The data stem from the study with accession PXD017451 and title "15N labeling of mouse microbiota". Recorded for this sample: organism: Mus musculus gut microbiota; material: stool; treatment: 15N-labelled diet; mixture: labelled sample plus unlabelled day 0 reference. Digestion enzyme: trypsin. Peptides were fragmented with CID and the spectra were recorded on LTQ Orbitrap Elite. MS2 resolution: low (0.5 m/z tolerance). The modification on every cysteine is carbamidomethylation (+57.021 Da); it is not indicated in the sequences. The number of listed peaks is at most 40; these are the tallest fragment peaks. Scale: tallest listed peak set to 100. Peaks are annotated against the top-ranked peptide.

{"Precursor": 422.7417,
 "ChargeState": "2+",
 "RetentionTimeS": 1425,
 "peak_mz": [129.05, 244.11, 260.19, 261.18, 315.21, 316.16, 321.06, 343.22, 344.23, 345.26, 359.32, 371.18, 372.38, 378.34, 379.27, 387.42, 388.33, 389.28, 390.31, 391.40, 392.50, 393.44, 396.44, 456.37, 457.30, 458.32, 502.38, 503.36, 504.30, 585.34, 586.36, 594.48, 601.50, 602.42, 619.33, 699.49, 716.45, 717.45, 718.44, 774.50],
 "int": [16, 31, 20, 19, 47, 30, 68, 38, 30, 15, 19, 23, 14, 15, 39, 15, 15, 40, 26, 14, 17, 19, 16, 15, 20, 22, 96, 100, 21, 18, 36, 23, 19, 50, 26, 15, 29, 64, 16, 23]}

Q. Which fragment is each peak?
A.
260.19 y2 +IK
389.28 y3 +E
502.38 y4 +I
601.50 y5 +V
716.45 y6 +D
387.42 y7²⁺ +G
129.05 b2 +AG
244.11 b3 +D
343.22 b4 +V
456.37 b5 +I
585.34 b6 +E

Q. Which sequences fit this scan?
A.
#1 AGDVIEIK [very strong, 99%]

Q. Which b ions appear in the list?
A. b2, b3, b4, b5 and b6.

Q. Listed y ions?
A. y2, y3, y4, y5, y6 and y7.

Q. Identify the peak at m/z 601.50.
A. The signal at m/z 601.50 is annotated y5: the last 5 residues (VIEIK), charge 1+.

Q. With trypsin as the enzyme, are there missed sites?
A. No, none.